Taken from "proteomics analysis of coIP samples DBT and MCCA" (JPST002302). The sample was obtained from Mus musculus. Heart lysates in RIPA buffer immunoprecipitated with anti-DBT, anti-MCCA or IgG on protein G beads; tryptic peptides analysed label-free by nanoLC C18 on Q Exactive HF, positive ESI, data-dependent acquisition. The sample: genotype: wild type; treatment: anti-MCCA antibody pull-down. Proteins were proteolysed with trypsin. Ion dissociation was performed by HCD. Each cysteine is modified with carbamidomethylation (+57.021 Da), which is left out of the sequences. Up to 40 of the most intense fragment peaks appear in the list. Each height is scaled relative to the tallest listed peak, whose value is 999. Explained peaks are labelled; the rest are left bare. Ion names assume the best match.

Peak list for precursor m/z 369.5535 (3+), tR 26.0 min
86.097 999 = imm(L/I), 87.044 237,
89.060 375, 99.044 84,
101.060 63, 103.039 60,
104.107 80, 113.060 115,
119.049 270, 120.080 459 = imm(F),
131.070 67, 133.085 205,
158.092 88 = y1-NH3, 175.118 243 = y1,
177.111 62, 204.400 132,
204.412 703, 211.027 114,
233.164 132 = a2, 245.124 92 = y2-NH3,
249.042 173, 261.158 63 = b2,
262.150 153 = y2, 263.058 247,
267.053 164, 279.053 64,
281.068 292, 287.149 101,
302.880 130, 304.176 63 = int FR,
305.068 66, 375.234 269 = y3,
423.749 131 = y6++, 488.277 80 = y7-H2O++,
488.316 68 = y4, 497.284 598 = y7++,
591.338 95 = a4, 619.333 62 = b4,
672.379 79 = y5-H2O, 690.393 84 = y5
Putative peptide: LFRW(+15.99)ILSR
Probability: 90%
Other possibilities: nothing close
Calculated monoisotopic mass: 1105.6396 Da
Bond coverage: 7 of 7
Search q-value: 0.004
Source protein: Myosin-11 (Myh11, O08638)
Taxon: Mus musculus
Order taken from the database: none